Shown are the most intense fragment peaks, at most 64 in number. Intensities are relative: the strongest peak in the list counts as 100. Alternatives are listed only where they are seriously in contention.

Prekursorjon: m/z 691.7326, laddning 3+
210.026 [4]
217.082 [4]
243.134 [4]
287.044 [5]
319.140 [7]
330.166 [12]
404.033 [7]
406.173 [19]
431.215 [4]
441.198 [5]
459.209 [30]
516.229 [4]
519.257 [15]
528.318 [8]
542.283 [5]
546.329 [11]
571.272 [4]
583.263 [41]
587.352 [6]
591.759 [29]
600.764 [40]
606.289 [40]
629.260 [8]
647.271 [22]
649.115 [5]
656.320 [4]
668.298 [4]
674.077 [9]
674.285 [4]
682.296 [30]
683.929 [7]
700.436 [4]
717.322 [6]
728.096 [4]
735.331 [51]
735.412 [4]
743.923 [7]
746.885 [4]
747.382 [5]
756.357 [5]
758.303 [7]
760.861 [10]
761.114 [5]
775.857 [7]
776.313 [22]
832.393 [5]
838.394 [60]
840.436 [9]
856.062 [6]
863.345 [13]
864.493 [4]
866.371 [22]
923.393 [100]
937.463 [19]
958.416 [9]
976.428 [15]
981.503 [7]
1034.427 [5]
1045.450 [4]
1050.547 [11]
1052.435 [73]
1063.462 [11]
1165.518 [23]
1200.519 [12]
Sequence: IVISHGNGPQIGSLLIQQAK (confidence 0.60)
Precursor neutral mass: 2072.176 Da
Matched peaks:
ion	m/z
b15++	743.923
y5	587.352
y6	700.436
b17++	864.493
b15-NH3++	735.412

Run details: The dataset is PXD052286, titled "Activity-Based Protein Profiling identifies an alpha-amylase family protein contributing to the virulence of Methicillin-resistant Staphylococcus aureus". Source species: Staphylococcus aureus. Live cells labelled with biotinylated probes (2 µM) or DMSO, lysed in RIPA, streptavidin enrichment, on-bead trypsin digestion, C18 cleanup; nanoLC C18 60 min gradient, Orbitrap Exploris 480 DDA Top20; Proteome Discoverer 2.5. Recorded for this sample: strain: USA300 JE2; material: cells; medium: tryptic soy agar with 100 mM MgCl2; time: 24 h growth; extract: streptavidin enrichment of probe-labelled proteins. The peptides come from proteins digested with trypsin. Acquired with CID fragmentation.